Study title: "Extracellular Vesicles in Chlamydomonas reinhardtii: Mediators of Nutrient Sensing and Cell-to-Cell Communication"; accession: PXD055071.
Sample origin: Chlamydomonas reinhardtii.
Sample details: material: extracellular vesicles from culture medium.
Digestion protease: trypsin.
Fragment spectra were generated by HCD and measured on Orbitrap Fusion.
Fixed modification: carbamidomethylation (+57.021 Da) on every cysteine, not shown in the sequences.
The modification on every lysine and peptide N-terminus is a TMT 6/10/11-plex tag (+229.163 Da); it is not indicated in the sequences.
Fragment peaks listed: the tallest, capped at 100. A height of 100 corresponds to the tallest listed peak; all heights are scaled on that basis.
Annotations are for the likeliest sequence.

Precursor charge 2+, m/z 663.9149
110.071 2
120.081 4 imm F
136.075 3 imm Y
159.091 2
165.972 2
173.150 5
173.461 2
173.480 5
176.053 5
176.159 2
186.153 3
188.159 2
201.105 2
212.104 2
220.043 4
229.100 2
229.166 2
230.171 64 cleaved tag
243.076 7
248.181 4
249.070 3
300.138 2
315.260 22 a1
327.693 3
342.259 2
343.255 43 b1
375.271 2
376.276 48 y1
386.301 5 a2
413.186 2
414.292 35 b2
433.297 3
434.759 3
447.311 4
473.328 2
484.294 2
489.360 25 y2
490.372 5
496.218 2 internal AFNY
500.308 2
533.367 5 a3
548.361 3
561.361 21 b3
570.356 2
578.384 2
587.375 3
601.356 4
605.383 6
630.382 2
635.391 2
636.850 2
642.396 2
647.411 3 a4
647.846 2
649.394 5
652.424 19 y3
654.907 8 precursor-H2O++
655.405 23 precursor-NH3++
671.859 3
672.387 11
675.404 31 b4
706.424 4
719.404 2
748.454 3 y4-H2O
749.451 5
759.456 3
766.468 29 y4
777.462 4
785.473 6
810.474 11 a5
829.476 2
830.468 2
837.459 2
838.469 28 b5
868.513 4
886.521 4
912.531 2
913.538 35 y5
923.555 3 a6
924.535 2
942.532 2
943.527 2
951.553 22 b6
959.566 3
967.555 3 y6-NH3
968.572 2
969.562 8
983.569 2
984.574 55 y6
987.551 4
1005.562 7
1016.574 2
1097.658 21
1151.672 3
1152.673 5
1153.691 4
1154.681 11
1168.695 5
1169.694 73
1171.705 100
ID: LAFNYLK, 0.99
Bond coverage: 6 of 6
Measured neutral mass: 1325.815 Da